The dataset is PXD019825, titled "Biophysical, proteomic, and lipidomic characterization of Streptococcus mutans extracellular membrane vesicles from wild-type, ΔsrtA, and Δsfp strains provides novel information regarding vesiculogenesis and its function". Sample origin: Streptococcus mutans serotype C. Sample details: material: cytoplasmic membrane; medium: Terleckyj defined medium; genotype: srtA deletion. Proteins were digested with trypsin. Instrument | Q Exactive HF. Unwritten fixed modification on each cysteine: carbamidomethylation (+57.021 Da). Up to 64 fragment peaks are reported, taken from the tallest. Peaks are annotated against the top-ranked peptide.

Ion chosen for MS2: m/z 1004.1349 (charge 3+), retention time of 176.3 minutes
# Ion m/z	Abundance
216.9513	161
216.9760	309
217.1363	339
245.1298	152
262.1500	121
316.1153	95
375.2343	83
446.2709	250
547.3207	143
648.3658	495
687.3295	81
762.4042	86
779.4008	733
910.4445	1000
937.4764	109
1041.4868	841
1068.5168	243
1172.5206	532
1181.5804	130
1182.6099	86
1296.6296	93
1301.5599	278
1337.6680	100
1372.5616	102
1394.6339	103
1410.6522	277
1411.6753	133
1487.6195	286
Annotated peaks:
| m/z | ion |
|---|---|
| 262.1500 | y2+ |
| 375.2343 | y3+ |
| 446.2709 | y4+ |
| 547.3207 | y5+ |
| 648.3658 | y6+ |
| 779.4008 | y7+ |
| 910.4445 | y8+ |
| 1041.4868 | y9+ |
| 1172.5206 | y10+ |
| 1301.5599 | y11+ |
| 1487.6195 | y13+ |
| 245.1298 | b2+ |
| 687.3295 | b6+ |
| 937.4764 | b8+ |
| 1068.5168 | b9+ |
| 1296.6296 | b11+ |
| 1410.6522 | b12+ |
| 217.1363 | a2+ |
| 316.1153 | internal DAE |
Match: IMEAEIIHMIDNIDAEMMMMTTALSR [near certain]
Modifications: none
Formula: C125H212N32O41S6
Calculated mass: 3009.3812 Da
Explained intensity: 84%
Cleavages seen: 17 of 25
Protein: 3'-5' exoribonuclease YhaM family protein (IGS65_006085, A0AAX1K0H1)
Residues: 264-289
Order not shown by the fragments: I1-M2, E3-I6, I7-H8, I10-D11, D14-A15, S25-R26